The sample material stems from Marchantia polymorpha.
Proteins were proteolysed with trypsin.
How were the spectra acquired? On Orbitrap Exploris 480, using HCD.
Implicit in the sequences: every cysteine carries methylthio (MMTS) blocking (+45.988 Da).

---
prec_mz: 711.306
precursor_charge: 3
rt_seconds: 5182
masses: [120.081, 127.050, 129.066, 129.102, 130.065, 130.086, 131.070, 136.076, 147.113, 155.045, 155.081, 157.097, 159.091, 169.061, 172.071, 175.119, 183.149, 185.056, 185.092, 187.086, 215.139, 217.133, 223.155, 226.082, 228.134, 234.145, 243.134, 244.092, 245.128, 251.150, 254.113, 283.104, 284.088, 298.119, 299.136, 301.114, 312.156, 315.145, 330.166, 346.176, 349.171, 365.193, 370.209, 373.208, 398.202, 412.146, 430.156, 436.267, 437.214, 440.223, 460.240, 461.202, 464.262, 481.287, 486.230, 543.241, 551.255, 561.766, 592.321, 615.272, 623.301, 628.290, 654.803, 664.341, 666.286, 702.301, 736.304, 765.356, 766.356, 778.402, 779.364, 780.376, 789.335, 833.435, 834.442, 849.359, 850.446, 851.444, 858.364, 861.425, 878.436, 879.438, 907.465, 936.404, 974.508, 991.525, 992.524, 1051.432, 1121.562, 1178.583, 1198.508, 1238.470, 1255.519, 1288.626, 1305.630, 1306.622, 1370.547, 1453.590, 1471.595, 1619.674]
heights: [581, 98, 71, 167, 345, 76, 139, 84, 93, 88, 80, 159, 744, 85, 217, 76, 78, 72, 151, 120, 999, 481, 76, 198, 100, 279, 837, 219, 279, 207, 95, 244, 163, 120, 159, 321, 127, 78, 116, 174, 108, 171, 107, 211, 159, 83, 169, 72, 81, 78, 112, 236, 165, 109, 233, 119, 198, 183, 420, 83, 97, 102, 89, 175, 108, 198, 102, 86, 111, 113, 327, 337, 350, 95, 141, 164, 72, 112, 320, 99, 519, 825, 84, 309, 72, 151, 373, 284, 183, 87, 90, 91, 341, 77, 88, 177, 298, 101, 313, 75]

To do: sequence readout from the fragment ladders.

For precursor m/z 711.306 and charge 3+: neutral mass 2130.896 Da.

In the y series, reading runs from the C-terminus and begins at water plus a proton (19.018):
y1 147.113: +128.095 = K
y2 234.145: +87.032 = S
y3 349.171: +115.026 = D
y4 486.230: +137.059 = H
y5 615.272: +129.042 = E
y6 702.301: +87.029 = S
y7 789.335: +87.034 = S
y8 936.404: +147.069 = F
y9 1051.432: +115.028 = D
y10 1198.508: +147.076 = F
y11 1255.519: +57.011 = G
y12 1370.547: +115.028 = D
y13 1471.595: +101.048 = T
Delta (MH+ - last y): 660.31 = a gap, left open

The b ladder begins at 1.007 (a proton) and is read from the N-terminus:
b2 243.134: +242.127 = a mass that would fit E + L/I, or K + N
b3 330.166: +87.032 = S

From b 330.166, y 1471.595 and the neutral mass: 331.15 = a gap, left open

These singly charged ions give only part of the sequence: <242.127>S<331.15>TDGFDFSSEHDSK.

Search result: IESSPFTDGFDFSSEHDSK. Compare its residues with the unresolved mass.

IE accounts for the 242.127 gap (calc. 242.127).
SPF accounts for the 331.15 gap (calc. 331.153).
Peptide mass: 2130.902 Da (calculated).

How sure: secure
What each peak is: a2+ = 215.139; b2+ = 243.134; F immonium = 120.081; y7+ = 789.335; y11+ = 1255.519; y15++ = 858.364; y13+ = 1471.595; y8+ = 936.404; y12+ = 1370.547; y9+ = 1051.432; y2+ = 234.145; int. PFTD = 461.202; y4+ = 486.230; y6+ = 702.301; int. PFT = 346.176; y1-H2O+ = 129.102; y15-H2O++ = 849.359; y5-H2O++ = 299.136; b3-H2O+ = 312.156; b3+ = 330.166; y3+ = 349.171; y13++ = 736.304; y13-H2O+ = 1453.590; y1+ = 147.113; y10+ = 1198.508; y5+ = 615.272; y1-NH3+ = 130.086